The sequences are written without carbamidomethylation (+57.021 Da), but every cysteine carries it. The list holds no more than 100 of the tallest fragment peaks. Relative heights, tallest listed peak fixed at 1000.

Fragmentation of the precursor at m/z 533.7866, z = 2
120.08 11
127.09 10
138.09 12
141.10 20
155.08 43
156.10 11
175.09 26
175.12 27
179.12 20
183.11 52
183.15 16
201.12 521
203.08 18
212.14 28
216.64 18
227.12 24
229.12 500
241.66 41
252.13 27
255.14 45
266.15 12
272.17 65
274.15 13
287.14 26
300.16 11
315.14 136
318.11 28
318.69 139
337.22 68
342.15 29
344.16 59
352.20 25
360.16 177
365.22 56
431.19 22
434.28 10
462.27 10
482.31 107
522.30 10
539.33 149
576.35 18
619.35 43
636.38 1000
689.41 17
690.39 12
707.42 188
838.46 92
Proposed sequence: DLMAPGPLPR
P(correct): 99%
PTMs: none | Chemical formula: C47H79N13O13S | Theoretical neutral mass: 1065.5641 Da | Share of listed intensity explained: 83% | Source protein: Tripartite motif-containing protein 16 (TRIM16, O95361) | Position in protein: 5-14 | Protein's organism: Homo sapiens | Observed mass: 1065.559 Da | Order not fixed by the main ion series: D1-L2, P7-L8
Fragment matches: 127.09 is int. PG-CO, 155.08 is int. PG, 175.09 is int. MA-CO, 175.12 is y1, 201.12 is a2, 203.08 is int. MA, 229.12 is b2, 252.13 is int. PGP, 255.14 is y2-NH3, 272.17 is y2, 318.69 is y6^2, 342.15 is b3-H2O, 360.16 is b3, 365.22 is int. PGPL, 431.19 is b4, 482.31 is y4, 522.30 is y5-NH3, 539.33 is y5, 619.35 is y6-NH3, 636.38 is y6, 690.39 is y7-NH3, 707.42 is y7, 838.46 is y8

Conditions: The sample originates from Homo sapiens. The experiment used HCD for fragmentation.